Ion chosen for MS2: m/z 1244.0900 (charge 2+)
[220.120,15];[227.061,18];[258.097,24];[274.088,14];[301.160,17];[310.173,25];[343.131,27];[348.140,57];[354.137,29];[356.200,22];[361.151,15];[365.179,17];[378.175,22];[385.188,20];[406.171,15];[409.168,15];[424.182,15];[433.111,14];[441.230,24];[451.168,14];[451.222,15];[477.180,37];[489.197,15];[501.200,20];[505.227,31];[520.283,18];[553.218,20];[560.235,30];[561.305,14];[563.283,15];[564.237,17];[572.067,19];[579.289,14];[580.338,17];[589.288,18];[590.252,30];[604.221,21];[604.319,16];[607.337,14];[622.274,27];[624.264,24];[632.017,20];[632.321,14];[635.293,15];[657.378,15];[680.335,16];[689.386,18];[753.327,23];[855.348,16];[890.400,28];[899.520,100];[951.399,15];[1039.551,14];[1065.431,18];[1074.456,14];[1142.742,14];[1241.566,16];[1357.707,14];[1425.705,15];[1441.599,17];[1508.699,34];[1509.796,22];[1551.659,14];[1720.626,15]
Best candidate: EFFAEQNLSYTEEPLTEIAGAK (0.60)
Measured neutral mass: 2486.165 Da
Peak annotations:
| m/z | ion |
|---|---|
| 406.171 | b3-H2O |
| 424.182 | b3 |
| 624.264 | b5 |
| 689.386 | y7 |
| 899.520 | y9 |
| 1441.599 | b12-H2O |

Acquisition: The biological source of the sample is Rattus norvegicus. Conditions of this sample: strain: Sprague-Dawley; material: liver tissue. Proteolysis was carried out with trypsin. Instrument = impact II.